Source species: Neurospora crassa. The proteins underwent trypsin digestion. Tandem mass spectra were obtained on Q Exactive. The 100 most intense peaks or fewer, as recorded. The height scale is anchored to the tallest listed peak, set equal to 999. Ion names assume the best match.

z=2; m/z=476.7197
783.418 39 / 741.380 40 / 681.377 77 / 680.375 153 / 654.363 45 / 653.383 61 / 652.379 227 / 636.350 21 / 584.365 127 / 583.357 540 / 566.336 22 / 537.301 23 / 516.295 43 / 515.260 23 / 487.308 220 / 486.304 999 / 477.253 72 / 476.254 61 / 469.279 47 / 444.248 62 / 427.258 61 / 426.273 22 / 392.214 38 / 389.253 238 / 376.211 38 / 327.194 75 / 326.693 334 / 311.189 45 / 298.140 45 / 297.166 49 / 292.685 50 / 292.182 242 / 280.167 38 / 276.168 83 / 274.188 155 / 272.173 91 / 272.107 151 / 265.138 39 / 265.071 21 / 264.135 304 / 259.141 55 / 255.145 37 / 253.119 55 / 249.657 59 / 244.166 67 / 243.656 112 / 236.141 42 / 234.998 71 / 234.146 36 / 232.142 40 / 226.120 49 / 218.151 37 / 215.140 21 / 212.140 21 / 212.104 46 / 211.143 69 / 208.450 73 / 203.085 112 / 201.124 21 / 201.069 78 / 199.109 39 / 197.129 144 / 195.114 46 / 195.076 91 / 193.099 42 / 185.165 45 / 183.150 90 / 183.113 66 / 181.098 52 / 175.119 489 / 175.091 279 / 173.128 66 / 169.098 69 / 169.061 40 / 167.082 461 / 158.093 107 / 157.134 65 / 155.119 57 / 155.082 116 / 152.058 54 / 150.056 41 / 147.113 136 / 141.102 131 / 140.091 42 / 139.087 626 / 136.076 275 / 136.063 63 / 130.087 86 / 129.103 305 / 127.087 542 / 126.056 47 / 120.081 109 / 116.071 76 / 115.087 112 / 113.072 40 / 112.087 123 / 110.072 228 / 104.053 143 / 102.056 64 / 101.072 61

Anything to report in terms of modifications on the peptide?
The answer is yes: phosphorylation on S3.

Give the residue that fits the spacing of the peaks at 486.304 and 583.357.
The distance between the peaks is 97.053, which fits the residue mass of proline (P), 97.053.

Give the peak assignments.
175.12 = y1+; 276.17 = y2+; 389.25 = y3+; 486.30 = y4+; 243.66 = y4++; 583.36 = y5+; 292.18 = y5++; 203.09 = b2+; 158.09 = y1-NH3+; 259.14 = y2-NH3+; 469.28 = y4-NH3+; 566.34 = y5-NH3+; 652.38 = y6-H3PO4+; 326.69 = y6-H3PO4++; 783.42 = y7-H3PO4+; 392.21 = y7-H3PO4++; 272.11 = b3-H3PO4+; 175.09 = a2+; 104.05 = imm M; 112.09 = imm R-NH3; 292.69 = y5++ isotope; 327.19 = y6-H3PO4++ isotope; 487.31 = y4+ isotope; 584.37 = y5+ isotope; 653.38 = y6-H3PO4+ isotope

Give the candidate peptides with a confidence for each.
AMS[Phospho]PPITR - very strong, 99%

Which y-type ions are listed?
y1, y2, y3, y4 and y5.